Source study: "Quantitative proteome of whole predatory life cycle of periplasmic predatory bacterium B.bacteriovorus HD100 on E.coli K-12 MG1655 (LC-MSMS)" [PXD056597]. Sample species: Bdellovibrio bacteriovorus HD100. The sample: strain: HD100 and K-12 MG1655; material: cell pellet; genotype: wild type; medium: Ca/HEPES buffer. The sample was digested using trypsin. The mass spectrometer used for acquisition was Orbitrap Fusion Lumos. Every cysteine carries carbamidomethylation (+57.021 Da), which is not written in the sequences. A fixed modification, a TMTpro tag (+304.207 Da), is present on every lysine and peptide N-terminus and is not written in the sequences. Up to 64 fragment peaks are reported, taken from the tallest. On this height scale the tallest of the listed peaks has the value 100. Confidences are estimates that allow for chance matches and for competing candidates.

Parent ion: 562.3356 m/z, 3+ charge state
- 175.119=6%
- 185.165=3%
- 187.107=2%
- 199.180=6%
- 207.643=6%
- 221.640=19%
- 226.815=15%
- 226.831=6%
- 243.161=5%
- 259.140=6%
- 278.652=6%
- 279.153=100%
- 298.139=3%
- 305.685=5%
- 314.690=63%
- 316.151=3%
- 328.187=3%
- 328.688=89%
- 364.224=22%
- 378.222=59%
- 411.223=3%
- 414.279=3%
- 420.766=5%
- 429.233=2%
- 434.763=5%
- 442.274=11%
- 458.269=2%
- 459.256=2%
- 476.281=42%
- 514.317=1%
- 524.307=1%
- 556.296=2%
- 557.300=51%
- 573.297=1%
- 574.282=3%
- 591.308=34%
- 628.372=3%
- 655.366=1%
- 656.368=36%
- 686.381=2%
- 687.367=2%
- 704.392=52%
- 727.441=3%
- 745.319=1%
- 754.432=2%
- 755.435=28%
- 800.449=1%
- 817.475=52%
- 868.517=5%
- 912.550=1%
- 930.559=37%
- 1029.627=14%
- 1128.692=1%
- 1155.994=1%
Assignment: HDVVILLDSITR 99%
PTMs: only the fixed ones | Chemical formula: C69[13C]7H130N18[15N]2O22 | Precursor mass error: +0.3 ppm | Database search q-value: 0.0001 | Precursor neutral mass: 1683.985 Da | Residues the ladder does not order: S9-T11
Ion assignments: 175.119 is y1, 221.640 is b1^2+, 259.140 is y2-NH3, 279.153 is b2^2+, 298.139 is int LDS-H2O, 316.151 is int LDS, 328.688 is b3^2+, 378.222 is b4^2+, 414.279 is a1, 429.233 is int LLDS, 434.763 is b5^2+, 442.274 is b1, 458.269 is y4-H2O, 459.256 is y4-NH3, 476.281 is y4, 557.300 is b2, 573.297 is y5-H2O, 574.282 is y5-NH3, 591.308 is y5, 628.372 is a3, 656.368 is b3, 686.381 is y6-H2O, 687.367 is y6-NH3, 704.392 is y6, 727.441 is a4, 755.435 is b4, 800.449 is y7-NH3, 817.475 is y7, 868.517 is b5, 912.550 is y8-H2O, 930.559 is y8, 1029.627 is y9, 1128.692 is y10